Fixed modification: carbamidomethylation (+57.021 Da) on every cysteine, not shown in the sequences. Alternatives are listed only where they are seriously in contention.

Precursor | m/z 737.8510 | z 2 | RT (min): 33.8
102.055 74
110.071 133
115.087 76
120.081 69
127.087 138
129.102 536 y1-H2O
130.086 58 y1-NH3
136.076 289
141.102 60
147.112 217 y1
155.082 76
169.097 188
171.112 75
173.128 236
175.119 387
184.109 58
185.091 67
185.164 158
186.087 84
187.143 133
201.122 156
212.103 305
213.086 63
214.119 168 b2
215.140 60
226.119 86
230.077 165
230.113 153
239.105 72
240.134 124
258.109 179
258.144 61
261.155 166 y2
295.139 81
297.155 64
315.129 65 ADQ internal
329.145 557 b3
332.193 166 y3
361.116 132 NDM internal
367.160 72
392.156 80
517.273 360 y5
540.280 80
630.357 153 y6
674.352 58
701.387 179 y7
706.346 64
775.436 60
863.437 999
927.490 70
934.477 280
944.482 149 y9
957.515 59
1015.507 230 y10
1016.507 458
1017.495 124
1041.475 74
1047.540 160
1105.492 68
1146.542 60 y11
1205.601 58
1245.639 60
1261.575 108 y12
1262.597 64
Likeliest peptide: VNDMADQALGQANK - 99%
Molecular formula: C59H99N19O23S | Mass error: -0.5 ppm | Bond coverage: 10 of 13 | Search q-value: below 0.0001 | Source protein: Phospholipid scramblase (PANT1444_LOCUS12900, A0A7S0ETC3) | Precursor neutral mass: 1473.687 Da

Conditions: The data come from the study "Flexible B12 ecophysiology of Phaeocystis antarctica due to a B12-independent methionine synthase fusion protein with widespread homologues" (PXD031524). Biological source: Phaeocystis antarctica. Peptides were produced with trypsin as the protease. The measurements were made on Q Exactive.